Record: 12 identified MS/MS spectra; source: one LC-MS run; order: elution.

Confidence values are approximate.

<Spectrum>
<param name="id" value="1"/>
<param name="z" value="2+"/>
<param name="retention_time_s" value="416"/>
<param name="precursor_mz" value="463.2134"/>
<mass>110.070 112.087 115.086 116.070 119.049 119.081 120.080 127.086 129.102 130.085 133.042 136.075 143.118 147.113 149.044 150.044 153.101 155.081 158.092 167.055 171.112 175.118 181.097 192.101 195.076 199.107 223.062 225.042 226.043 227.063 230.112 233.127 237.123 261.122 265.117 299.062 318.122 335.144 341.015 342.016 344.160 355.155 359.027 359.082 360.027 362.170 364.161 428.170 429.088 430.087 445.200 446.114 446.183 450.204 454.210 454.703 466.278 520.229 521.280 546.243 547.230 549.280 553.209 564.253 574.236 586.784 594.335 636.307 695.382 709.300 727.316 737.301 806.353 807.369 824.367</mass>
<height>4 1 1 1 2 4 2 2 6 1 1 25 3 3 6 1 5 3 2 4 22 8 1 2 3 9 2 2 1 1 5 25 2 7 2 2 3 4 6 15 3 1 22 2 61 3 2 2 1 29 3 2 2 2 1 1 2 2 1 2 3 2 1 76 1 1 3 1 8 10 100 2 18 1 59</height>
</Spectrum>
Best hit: TPYTQC(cam)R
Posterior probability: 99%
Next best: none close
Calculated mass: 924.4124 Da
Neutral mass: 924.412 Da
Peak assignments:
112.087  immonium R-NH3
133.042  immonium C(cam)
136.075  immonium Y
158.092  y1-NH3
171.112  a2
175.118  y1
181.097  b2-H2O
199.107  b2
230.112  internal TQ
233.127  internal PY-CO
237.123  internal YT-CO
261.122  internal PY
265.117  internal YT
318.122  y2-NH3
335.144  y2
344.160  b3-H2O
355.155  y5-H2O++
362.170  b3
364.161  y5++
446.183  y3-NH3
454.210  precursor-H2O++
546.243  y4-H2O
547.230  y4-NH3
564.253  y4
709.300  y5-H2O
727.316  y5
806.353  y6-H2O
824.367  y6

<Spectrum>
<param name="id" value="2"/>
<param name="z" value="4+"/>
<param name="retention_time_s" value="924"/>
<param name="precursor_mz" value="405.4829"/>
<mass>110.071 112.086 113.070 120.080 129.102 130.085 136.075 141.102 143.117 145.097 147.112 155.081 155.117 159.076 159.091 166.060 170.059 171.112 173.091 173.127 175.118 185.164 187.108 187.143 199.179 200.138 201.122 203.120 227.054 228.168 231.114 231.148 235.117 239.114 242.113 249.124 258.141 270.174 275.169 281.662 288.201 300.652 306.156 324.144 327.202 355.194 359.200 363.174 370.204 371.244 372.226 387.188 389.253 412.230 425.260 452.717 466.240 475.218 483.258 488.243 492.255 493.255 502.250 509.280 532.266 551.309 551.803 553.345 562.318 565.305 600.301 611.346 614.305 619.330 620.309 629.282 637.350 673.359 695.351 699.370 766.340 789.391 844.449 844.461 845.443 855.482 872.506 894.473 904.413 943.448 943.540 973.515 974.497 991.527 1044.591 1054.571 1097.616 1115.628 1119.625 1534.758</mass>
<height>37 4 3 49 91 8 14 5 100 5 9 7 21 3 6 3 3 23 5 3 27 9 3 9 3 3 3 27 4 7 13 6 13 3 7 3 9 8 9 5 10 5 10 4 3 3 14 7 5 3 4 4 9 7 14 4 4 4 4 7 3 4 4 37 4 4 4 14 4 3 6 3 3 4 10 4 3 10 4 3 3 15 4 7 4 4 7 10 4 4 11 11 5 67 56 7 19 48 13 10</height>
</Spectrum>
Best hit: GLVMVKPGSIQPHQK
Posterior probability: 99%
Next best: none close
Calculated mass: 1617.9025 Da
Neutral mass: 1617.902 Da
Peak assignments:
110.071  immonium H
129.102  y1-H2O
130.085  y1-NH3
143.117  a2
147.112  y1
171.112  b2
242.113  internal PGS
258.141  y2-NH3
275.169  y2
355.194  internal PGSI
363.174  internal QPH
370.204  internal KPGS
412.230  y3
492.255  y4-NH3
509.280  y4
551.309  y10-H2O++
551.803  y10-NH3++
620.309  y5-NH3
894.473  y8
973.515  y9-H2O
974.497  y9-NH3
991.527  y9
1119.625  y10
Probable second peptide in the scan: VATAYRPPALR, charge 3, m/z 405.57; its peaks: y1 175.118, y2 288.201, y5 553.345, y7 872.506, y8 943.540, y9 1044.591, y10 1115.628

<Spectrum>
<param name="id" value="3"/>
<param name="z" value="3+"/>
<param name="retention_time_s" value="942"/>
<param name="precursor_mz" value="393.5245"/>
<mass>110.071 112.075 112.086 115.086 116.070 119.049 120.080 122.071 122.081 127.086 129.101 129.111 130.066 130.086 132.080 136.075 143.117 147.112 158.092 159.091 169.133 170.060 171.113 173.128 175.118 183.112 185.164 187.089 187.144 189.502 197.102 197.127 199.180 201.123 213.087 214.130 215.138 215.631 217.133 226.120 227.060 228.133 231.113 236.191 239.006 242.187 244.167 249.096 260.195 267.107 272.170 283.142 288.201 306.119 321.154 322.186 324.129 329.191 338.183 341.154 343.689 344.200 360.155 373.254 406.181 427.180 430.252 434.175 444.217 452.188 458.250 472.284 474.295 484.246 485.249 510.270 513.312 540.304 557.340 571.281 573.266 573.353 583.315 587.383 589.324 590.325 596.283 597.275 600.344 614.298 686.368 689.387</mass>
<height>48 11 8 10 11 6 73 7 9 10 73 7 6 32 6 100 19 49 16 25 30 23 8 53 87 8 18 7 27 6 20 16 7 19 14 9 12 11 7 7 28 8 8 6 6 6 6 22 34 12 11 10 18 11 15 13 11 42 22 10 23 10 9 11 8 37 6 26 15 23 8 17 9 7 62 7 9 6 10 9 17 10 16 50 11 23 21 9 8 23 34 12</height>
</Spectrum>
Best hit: EHGQIEFYR
Posterior probability: 99%
Next best: none close
Calculated mass: 1177.5516 Da
Neutral mass: 1177.552 Da
Peak assignments:
110.071  immonium H
112.086  immonium R-NH3
120.080  immonium F
136.075  immonium Y
158.092  y1-NH3
175.118  y1
249.096  b2-H2O
267.107  b2
283.142  b5++
306.119  b3-H2O
321.154  y2-NH3
324.129  b3
338.183  y2
434.175  b4-H2O
452.188  b4
485.249  y3
596.283  y4-H2O
597.275  y4-NH3
614.298  y4

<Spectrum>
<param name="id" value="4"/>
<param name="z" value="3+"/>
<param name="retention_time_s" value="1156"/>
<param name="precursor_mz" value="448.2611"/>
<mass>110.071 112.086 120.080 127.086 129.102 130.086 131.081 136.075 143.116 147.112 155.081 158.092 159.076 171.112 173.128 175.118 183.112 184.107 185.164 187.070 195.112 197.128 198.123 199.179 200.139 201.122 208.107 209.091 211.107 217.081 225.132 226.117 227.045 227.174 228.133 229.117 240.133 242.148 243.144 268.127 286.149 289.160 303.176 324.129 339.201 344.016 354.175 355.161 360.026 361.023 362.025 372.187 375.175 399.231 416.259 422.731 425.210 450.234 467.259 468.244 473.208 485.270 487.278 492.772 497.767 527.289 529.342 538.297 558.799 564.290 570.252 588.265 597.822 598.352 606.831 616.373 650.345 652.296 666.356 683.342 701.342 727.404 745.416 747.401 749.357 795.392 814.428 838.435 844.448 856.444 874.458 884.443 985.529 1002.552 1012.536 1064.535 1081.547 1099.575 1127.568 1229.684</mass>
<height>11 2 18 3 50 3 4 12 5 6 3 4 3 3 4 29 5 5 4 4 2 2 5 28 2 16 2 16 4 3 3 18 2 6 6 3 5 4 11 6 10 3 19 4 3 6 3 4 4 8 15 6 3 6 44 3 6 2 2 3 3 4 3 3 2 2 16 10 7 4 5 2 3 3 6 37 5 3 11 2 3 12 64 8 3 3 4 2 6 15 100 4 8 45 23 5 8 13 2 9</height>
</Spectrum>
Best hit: ILNKEESLLQR
Posterior probability: 99%
Next best: none close
Calculated mass: 1341.7616 Da
Neutral mass: 1341.761 Da
Peak assignments:
112.086  immonium R-NH3
158.092  y1-NH3
173.128  internal SL-CO
175.118  y1
183.112  internal SL-H2O
199.179  a2
200.139  internal LN-CO
201.122  internal SL
217.081  internal ES
227.174  b2
228.133  internal LN
242.148  internal LQ
243.144  internal NK
286.149  y2-NH3
303.176  y2
354.175  internal NKE-H2O
372.187  internal NKE
399.231  y3-NH3
416.259  y3
485.270  internal LNKE
492.772  y8-H2O++
529.342  y4
558.799  y9++
598.352  b5
606.831  y10-NH3++
616.373  y5
745.416  y6
814.428  b7
856.444  y7-H2O
874.458  y7
985.529  y8-NH3
1002.552  y8
1099.575  y9-NH3
1229.684  y10

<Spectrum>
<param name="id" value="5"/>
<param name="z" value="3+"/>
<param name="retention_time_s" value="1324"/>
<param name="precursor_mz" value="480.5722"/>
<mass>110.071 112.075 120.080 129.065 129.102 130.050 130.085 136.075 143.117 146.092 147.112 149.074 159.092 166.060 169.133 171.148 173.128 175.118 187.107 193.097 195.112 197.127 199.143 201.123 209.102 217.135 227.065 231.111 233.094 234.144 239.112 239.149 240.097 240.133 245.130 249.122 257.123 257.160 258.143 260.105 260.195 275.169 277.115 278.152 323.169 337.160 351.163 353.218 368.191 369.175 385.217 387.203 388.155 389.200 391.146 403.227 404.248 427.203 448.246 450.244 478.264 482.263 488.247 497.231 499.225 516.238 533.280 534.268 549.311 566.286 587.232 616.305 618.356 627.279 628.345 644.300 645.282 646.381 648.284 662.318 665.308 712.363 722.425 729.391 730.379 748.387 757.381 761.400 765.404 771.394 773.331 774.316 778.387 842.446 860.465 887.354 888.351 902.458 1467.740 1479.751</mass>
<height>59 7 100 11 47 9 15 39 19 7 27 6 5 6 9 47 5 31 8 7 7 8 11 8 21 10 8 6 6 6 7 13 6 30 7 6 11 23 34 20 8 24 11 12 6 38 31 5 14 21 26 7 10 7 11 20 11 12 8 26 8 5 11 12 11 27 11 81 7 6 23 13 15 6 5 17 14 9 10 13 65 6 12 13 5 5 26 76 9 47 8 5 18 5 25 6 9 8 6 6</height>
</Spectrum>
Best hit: QKEFELMMQQK
Posterior probability: 99%
Next best: none close
Calculated mass: 1438.6949 Da
Neutral mass: 1438.695 Da
Peak assignments:
120.080  b2-H2O++
129.102  y1-H2O
130.085  y1-NH3
147.112  y1
239.149  b2-H2O
240.133  b2-NH3
257.160  b2
258.143  y2-NH3
275.169  y2
368.191  b3-H2O
369.175  b3-NH3
385.217  y3-H2O
391.146  internal MMQ
403.227  y3
516.238  b4-NH3
534.268  y4
644.300  b5-H2O
645.282  b5-NH3
648.284  y5-NH3
662.318  b5
665.308  y5
757.381  b6-H2O
778.387  y6
Probable second peptide in the scan: AHQLVMEGYNWC(cam)HDR, charge 4, m/z 479.71; its peaks: y1 175.118, b2 209.102, b3 337.160, y3 427.203, b4 450.244, b5 549.311, y4 587.232, y6 887.354

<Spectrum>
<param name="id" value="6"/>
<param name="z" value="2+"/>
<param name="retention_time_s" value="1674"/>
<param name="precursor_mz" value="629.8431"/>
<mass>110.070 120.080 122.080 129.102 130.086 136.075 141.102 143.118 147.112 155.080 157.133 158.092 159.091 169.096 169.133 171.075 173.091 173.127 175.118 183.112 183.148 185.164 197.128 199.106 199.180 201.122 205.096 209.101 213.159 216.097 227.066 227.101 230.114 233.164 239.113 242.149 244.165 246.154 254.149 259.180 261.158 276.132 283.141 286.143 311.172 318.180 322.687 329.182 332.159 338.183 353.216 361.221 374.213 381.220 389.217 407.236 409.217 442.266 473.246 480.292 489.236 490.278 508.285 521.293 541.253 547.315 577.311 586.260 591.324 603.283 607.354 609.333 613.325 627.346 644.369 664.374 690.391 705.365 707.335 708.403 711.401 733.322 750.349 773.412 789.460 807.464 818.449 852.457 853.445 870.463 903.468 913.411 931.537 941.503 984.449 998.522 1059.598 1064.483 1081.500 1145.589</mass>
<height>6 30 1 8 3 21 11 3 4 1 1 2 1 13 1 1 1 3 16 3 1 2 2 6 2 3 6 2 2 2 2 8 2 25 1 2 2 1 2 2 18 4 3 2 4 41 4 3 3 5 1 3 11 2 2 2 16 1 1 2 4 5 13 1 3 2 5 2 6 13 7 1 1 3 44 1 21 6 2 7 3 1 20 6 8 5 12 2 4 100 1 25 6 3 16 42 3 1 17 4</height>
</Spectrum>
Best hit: LFGAPEPSTIAR
Posterior probability: 99%
Next best: none close
Calculated mass: 1257.6717 Da
Neutral mass: 1257.672 Da
Peak assignments:
120.080  immonium F
141.102  internal AP-CO
158.092  y1-NH3
169.096  internal AP
175.118  y1
199.106  internal PE-CO
205.096  internal FG
227.101  internal PE
233.164  a2
246.154  y2
261.158  b2
276.132  internal FGA
318.180  b3
322.687  y6++
361.221  a4
389.217  b4
547.315  y5
627.346  y6-NH3
644.369  y6
773.412  y7
852.457  y8-H2O
853.445  y8-NH3
870.463  y8
941.503  y9
998.522  y10
1145.589  y11

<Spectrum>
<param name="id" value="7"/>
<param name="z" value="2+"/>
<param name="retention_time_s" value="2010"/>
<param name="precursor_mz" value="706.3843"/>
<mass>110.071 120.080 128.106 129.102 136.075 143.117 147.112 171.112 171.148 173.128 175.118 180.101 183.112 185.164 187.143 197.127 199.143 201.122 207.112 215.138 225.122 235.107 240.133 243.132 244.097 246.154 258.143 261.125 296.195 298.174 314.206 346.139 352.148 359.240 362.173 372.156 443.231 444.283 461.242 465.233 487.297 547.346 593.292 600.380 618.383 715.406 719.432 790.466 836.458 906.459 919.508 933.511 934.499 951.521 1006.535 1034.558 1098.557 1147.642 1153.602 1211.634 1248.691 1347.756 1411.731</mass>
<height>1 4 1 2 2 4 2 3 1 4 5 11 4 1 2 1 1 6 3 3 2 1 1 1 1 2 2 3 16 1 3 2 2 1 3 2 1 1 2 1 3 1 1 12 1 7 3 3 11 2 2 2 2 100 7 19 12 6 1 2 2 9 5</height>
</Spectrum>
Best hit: ISIM(ox)KERDLYK
Posterior probability: 90%
Next best: none close
Calculated mass: 1410.7541 Da
Neutral mass: 1410.754 Da
Peak assignments:
129.102  y1-H2O
136.075  immonium Y
147.112  y1
173.128  a2
183.112  b2-H2O
201.122  b2
240.133  internal KE-H2O
258.143  internal KE
261.125  internal IM(ox)
296.195  b3-H2O
314.206  b3
443.231  b4-H2O
461.242  b4
933.511  y7-H2O
934.499  y7-NH3
951.521  y7
1034.558  y8-CH4SO
1098.557  y8
1147.642  y9-CH4SO
1211.634  y9

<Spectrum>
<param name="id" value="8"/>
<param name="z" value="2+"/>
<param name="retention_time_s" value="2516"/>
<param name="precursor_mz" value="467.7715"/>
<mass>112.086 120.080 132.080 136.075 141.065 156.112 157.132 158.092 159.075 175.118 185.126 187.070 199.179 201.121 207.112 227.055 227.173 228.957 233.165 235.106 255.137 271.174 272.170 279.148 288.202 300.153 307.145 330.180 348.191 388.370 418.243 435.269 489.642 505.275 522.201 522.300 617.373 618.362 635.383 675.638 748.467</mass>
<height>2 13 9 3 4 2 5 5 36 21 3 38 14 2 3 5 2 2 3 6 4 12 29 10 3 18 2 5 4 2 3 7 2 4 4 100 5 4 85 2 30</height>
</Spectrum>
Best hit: DALISFLR
Posterior probability: 99%
Next best: none close
Calculated mass: 933.5284 Da
Neutral mass: 933.528 Da
Peak assignments:
112.086  immonium R-NH3
120.080  immonium F
157.132  internal AL-CO
158.092  y1-NH3
159.075  a2
175.118  y1
185.126  internal AL
187.070  b2
199.179  internal LI-CO
201.121  internal IS
207.112  internal SF-CO
227.173  internal LI
235.106  internal SF
271.174  y2-NH3
288.202  y2
300.153  b3
330.180  internal ISF-H2O
348.191  internal ISF
418.243  y3-NH3
435.269  y3
505.275  y4-NH3
522.300  y4
617.373  y5-H2O
618.362  y5-NH3
635.383  y5
748.467  y6

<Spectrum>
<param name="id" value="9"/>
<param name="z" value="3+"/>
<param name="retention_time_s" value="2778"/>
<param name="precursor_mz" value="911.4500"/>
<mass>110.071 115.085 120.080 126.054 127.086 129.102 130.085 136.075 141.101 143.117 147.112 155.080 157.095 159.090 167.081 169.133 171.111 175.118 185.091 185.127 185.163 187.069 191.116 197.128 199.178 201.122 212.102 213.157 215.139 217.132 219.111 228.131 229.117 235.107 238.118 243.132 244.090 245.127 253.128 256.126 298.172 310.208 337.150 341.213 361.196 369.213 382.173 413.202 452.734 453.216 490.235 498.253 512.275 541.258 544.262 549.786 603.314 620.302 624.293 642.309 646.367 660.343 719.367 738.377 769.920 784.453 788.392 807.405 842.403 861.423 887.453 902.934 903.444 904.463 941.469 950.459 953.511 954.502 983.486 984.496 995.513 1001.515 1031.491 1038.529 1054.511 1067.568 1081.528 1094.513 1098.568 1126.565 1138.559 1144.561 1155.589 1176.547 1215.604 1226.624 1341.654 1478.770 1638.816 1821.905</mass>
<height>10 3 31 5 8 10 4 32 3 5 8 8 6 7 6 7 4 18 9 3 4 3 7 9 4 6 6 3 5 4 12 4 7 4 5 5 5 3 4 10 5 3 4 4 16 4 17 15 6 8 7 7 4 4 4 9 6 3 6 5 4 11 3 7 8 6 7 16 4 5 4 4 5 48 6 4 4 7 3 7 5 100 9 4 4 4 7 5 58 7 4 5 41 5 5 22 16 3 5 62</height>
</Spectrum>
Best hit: FAYAPSALEGSPSLDAGPPPFGLEWR
Posterior probability: 99%
Next best: none close
Calculated mass: 2731.3282 Da
Neutral mass: 2731.328 Da
Peak assignments:
120.080  immonium F
127.086  internal GP-CO
136.075  immonium Y
143.117  internal GL-CO
155.080  internal GP
157.095  internal PS-CO
159.090  immonium W
167.081  internal PS-H2O
171.111  internal GL
175.118  y1
185.091  internal PS
185.127  internal AL
187.069  internal EG
191.116  a2
201.122  internal SL
215.139  internal LE-CO
217.132  internal PF-CO
219.111  b2
229.117  internal LD
235.107  internal AY
238.118  internal APS-H2O
243.132  internal LE
244.090  internal DAG
245.127  internal PF
256.126  internal APS
361.196  y2
369.213  internal PSAL
382.173  b3
413.202  internal PSLD
452.734  y7++
453.216  b4
490.235  y3
498.253  internal PSALE
541.258  internal PSLDAG
549.786  y9++
660.343  y5
807.405  y6
904.463  y7
950.459  b9
984.496  y8-NH3
1001.515  y8
1094.513  b11
1098.568  y9
1138.559  y10-NH3
1155.589  y10
1226.624  y11
1341.654  y12
1638.816  y15

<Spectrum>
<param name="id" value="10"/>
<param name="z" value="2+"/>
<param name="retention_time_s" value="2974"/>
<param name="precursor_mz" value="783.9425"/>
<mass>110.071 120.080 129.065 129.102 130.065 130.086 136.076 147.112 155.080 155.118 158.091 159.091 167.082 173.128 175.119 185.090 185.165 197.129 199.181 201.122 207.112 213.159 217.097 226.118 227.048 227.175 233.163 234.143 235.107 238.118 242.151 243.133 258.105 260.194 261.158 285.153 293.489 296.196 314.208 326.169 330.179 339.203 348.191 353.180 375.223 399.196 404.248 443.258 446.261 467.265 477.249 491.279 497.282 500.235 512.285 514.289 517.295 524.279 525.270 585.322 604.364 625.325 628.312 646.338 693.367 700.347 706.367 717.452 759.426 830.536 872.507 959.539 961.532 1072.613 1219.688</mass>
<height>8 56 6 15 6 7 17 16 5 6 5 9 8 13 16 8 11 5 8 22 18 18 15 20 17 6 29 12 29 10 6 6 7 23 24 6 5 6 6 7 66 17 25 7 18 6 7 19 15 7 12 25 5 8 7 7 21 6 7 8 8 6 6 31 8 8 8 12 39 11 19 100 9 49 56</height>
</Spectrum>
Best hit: FSIFLSLLEAADLK
Posterior probability: 99%
Next best: none close
Calculated mass: 1565.8705 Da
Neutral mass: 1565.870 Da
Peak assignments:
120.080  immonium F
129.102  y1-H2O
130.086  y1-NH3
147.112  y1
173.128  internal SI-CO
199.181  internal LL-CO
201.122  internal SI
207.112  a2
217.097  b2-H2O
227.175  internal LL
233.163  internal IF-CO
235.107  b2
243.133  internal LE
260.194  y2
261.158  internal IF
296.196  internal LSL-H2O
314.208  internal LSL
330.179  b3-H2O
348.191  b3
375.223  y3
446.261  y4
477.249  b4-H2O
517.295  y5
646.338  y6
759.426  y7
872.507  y8
959.539  y9
1072.613  y10
1219.688  y11

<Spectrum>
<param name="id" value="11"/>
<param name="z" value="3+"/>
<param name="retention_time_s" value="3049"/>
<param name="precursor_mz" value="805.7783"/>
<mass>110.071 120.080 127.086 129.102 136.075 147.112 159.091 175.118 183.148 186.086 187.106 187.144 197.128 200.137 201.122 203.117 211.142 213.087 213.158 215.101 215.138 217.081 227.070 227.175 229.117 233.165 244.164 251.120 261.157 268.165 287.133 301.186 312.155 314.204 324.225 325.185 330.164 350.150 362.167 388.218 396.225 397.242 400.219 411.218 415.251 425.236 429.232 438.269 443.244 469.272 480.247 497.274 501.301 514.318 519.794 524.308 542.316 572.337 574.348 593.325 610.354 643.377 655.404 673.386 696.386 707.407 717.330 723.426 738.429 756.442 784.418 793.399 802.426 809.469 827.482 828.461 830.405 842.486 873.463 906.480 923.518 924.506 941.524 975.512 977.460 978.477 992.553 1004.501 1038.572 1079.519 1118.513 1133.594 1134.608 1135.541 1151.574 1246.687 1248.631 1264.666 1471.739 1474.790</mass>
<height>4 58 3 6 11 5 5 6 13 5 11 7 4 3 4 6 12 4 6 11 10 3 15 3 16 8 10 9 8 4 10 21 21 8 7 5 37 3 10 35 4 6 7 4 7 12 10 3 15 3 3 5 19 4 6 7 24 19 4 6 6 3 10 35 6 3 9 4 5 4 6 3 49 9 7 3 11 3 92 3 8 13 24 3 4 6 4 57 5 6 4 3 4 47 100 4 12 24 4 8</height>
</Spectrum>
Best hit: LDTLVLTANPLIFMAETALSGPK
Posterior probability: 99%
Next best: none close
Calculated mass: 2414.3131 Da
Neutral mass: 2414.313 Da
Peak assignments:
120.080  immonium F
129.102  y1-H2O
147.112  y1
183.148  internal PL-CO
186.086  internal AN
187.144  internal TL-CO
197.128  internal TL-H2O
201.122  a2
211.142  internal PL
213.158  internal LV
215.138  internal TL
217.081  internal DT
227.175  internal LI
229.117  b2
233.165  internal IF-CO
244.164  y2
261.157  internal IF
287.133  internal TAN
301.186  y3
312.155  b3-H2O
314.204  internal TLV
324.225  internal PLI
325.185  internal NPL
330.164  b3
350.150  internal FMA
388.218  y4
396.225  internal ANPL
400.219  internal LTAN
415.251  a4
425.236  b4-H2O
429.232  internal DTLV
438.269  internal NPLI
443.244  b4
501.301  y5
514.318  a5
524.308  b5-H2O
542.316  b5
572.337  y6
655.404  b6
673.386  y7
738.429  b7-H2O
756.442  b7
784.418  y8-H2O
802.426  y8
809.469  b8-H2O
827.482  b8
873.463  y9
923.518  b9-H2O
924.506  b9-NH3
941.524  b9
1004.501  y10
1038.572  b10
1151.574  y11
1264.666  y12
1474.790  y14

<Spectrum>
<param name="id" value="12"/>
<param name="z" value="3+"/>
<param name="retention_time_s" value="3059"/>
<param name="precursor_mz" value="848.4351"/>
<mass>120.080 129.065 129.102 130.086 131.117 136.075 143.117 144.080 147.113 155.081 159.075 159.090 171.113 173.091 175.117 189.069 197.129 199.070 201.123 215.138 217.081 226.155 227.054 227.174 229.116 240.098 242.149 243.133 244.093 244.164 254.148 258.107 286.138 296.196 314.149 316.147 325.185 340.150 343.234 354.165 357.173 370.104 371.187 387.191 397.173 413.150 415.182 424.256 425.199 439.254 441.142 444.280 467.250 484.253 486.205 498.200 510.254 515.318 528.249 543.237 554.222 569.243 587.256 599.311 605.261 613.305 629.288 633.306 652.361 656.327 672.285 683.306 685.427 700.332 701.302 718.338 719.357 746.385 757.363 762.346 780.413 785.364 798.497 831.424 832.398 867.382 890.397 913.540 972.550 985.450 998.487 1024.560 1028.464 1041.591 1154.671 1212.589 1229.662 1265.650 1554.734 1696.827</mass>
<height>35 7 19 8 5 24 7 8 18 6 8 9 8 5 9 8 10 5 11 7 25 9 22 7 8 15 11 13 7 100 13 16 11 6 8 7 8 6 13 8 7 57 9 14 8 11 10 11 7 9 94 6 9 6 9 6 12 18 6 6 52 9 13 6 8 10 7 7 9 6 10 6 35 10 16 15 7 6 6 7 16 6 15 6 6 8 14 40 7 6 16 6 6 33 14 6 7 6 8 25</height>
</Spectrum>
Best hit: ASLDSMLGDLEQELQDLGIATVPK
Posterior probability: 99%
Next best: none close
Calculated mass: 2542.2836 Da
Neutral mass: 2542.283 Da
Peak assignments:
129.102  y1-H2O
130.086  y1-NH3
147.113  y1
159.075  b2
226.155  y2-H2O
242.149  internal GIA
244.164  y2
254.148  b3-H2O
286.138  internal LGD
316.147  internal SLD
343.234  y3
387.191  b4
415.182  internal GDLE
444.280  y4
515.318  y5
587.256  b6-H2O
605.261  b6
685.427  y7
700.332  b7-H2O
718.338  b7
757.363  b8-H2O
798.497  y8
890.397  b9
913.540  y9
985.450  b10-H2O
1024.560  y10-NH3
1041.591  y10
1154.671  y11

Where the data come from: The biological material was derived from Mus musculus. The study tests whether intratumoral injection of the trivalent live attenuated measles, mumps and rubella vaccine controls tumors in syngeneic mouse models of hepatocellular and colorectal cancer. Subcutaneous Hepa 1-6 tumors treated with PBS or MMR were harvested at day 28, formalin-fixed and paraffin-embedded, and profiled by transcriptomics and label-free proteomics. FFPE tumors deparaffinized with xylene, lysed in SDS, reduced, alkylated, FASP trypsin digestion; nanoLC on CSH C18, 60 min gradient; Orbitrap Exploris 480 DDA, MS1 120,000, HCD MS/MS 15,000. Experimental condition: strain: Hepa 1-6 syngeneic tumor; material: tumor tissue, formalin-fixed paraffin-embedded. The sample was digested using trypsin. Spectra were acquired on Orbitrap Exploris 480.